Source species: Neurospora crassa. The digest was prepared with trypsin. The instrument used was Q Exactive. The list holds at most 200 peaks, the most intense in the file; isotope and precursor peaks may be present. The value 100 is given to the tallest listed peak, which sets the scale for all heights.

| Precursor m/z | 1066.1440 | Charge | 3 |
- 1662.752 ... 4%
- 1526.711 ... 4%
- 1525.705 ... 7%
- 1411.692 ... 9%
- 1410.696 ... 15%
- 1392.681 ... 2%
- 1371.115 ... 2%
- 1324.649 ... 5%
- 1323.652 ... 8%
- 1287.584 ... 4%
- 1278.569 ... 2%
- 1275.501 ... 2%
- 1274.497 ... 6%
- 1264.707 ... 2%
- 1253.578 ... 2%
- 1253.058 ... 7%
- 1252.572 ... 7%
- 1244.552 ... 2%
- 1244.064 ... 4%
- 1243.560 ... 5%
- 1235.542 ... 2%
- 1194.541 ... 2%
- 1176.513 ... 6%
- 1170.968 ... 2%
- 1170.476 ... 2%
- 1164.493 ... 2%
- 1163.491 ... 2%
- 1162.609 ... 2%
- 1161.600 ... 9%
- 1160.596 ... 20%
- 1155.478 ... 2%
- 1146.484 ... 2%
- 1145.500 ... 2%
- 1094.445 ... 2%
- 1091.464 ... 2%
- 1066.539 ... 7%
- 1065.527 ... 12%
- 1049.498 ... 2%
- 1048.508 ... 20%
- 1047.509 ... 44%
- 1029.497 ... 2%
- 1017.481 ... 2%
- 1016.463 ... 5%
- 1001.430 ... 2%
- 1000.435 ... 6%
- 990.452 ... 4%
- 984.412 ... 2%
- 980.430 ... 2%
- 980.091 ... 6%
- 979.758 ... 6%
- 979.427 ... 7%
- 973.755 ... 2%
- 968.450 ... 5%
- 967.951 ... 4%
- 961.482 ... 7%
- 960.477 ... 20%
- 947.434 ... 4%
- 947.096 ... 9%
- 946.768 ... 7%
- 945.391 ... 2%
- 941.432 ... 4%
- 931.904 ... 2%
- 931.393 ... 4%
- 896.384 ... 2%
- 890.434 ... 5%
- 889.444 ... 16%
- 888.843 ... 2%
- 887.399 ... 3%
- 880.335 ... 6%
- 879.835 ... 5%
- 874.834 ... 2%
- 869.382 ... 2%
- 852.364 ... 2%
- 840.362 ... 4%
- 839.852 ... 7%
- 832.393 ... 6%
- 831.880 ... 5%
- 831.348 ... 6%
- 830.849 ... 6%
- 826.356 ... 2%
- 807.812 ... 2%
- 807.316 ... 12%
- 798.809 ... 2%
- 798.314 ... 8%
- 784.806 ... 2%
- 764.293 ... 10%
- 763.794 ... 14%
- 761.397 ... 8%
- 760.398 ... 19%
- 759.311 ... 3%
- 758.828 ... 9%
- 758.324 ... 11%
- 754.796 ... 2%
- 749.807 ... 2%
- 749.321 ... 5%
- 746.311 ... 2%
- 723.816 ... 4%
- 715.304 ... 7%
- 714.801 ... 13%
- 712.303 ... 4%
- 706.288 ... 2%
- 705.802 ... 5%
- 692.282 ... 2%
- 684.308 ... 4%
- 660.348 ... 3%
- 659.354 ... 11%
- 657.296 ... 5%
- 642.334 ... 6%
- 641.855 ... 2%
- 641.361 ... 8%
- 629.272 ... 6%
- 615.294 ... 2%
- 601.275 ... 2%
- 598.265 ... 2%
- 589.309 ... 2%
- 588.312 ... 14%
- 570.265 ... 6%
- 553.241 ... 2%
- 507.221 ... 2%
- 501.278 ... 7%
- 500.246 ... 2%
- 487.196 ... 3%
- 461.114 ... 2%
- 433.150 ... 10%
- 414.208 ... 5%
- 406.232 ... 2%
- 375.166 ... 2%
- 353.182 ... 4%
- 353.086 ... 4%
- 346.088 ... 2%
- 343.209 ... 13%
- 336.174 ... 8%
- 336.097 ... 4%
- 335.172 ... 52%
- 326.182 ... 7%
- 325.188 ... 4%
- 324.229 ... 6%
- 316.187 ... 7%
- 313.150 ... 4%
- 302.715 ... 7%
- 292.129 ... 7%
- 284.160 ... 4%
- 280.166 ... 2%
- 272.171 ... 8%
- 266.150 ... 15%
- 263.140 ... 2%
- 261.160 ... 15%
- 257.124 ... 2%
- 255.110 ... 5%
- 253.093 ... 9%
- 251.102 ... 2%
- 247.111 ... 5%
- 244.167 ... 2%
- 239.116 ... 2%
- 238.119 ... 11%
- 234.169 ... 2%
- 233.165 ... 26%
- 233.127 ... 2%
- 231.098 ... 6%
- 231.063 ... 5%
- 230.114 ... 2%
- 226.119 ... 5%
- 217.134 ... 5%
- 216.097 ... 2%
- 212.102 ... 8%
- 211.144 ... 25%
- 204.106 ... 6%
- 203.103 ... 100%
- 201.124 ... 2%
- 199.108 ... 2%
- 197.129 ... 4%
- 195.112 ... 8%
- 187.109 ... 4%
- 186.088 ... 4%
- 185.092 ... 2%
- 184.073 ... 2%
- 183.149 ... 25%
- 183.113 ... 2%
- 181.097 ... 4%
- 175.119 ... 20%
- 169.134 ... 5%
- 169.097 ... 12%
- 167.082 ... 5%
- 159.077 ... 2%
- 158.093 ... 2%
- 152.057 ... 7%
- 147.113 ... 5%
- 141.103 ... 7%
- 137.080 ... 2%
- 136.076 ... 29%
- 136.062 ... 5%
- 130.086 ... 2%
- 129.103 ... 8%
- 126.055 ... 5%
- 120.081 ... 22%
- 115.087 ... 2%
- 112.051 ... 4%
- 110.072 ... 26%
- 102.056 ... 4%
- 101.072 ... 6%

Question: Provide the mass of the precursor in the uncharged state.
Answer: 3195.410 Da, where the mass equals 3 times (m/z − 1.00728).

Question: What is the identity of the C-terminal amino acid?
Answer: R (arginine).

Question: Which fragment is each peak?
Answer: 175.119 y1, 343.209 y3, 501.278 y5, 588.312 y6, 659.354 y7, 760.398 y8, 889.444 y9, 960.477 y10, 1047.509 y11, 1160.596 y12, 1323.652 y13, 1410.696 y14, 1525.705 y15, 1662.752 y16, 831.880 y16^2, 1252.572 y24^2, 979.427 y28^3, 261.160 b2, 990.452 b9, 158.093 y1-17, 326.182 y3-17, 642.334 y7-17, 1029.497 y11-18, 1392.681 y14-18, 1243.560 y24-18^2, 1371.115 y27-98^2, 1145.500 b21-18^2, 233.165 a2, 216.097 int(ASG), 266.150 int(PPA), 336.097 int(PAS[Phospho]), 433.150 int(PPAS[Phospho]), 629.272 int(PPAS[Phospho]PV), 102.056 imm E, 110.072 imm H, 120.081 imm F, 136.076 imm Y, 137.080 imm Y 13C, 234.169 a2 13C, 761.397 y8 13C, 961.482 y10 13C, 979.758 y28^3 13C, 980.091 y28^3 13C2, 980.430 y28^3 13C3, 1048.508 y11 13C, 1161.600 y12 13C, 1162.609 y12 13C2, 1244.064 y24-18^2 13C, 1324.649 y13 13C, 1411.692 y14 13C, 1526.711 y15 13C

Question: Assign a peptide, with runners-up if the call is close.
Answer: IFPPAS[Phospho]PVTENDADHDSYLSAETASGTPAR
Estimated confidence: good, 85%
Also possible: IFPPASPVT[Phospho]ENDADHDSYLSAETASGTPAR [speculative, 15%]
Too few site-determining ions to place the modification firmly.